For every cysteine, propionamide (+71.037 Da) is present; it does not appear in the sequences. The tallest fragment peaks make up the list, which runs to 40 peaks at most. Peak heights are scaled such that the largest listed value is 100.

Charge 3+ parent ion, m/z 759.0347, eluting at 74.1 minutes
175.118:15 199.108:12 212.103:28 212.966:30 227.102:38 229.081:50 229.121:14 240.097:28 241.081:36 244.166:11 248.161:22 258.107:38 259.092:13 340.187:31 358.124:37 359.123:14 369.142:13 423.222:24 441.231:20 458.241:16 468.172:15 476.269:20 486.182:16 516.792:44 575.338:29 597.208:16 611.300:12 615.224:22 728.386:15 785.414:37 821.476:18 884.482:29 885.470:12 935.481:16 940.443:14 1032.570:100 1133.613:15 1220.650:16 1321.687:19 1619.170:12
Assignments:
| m/z | ion |
|---|---|
| 248.161 | y2 +TK |
| 476.269 | y4 +EV |
| 575.338 | y5 +V |
| 821.476 | y7 +FV |
| 1032.570 | y9 +PN |
| 516.792 | y9++ |
| 1133.613 | y10 +T |
| 1220.650 | y11 +S |
| 1321.687 | y12 +T |
| 229.081 | b2 +[Formyl]-AE |
| 358.124 | b3 +E |
| 486.182 | b4 +Q |
| 615.224 | b5 +E |
| 468.172 | b4-H2O |
| 597.208 | b5-H2O |
| 199.108 | internal-TP |
| 212.103 | internal-PN |
| 227.102 | internal-EP |
| 240.097 | internal-EQ-H2O |
| 241.081 | internal-EE-H2O |
| 258.107 | internal-EQ |
| 259.092 | internal-EE |
| 340.187 | internal-PEL |
| 441.231 | internal-PELT |
| 458.241 | internal-PNFV |
Assignment: [Formyl]-AEEQEPELTSTPNFVVEVTK - highly likely
PTMs: formylation on the N-terminus | Chemical formula: C99H155N23O38 | Theoretical neutral mass: 2274.0903 Da | Precursor mass error: -3.5 ppm | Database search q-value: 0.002 | Protein's organism: Bos taurus | Order not shown by the fragments: A1-E2, P6-L8, P12-N13, F14-V15, E17-V18, T19-K20

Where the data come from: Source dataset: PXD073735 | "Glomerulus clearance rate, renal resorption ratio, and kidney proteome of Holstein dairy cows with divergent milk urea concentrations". Sample: Bos taurus. Recorded for this sample: strain: German Holstein; material: kidney cortex and medulla; medium: total mixed ration, 15% crude protein. For digestion, trypsin was used. Instrument = Q Exactive HF.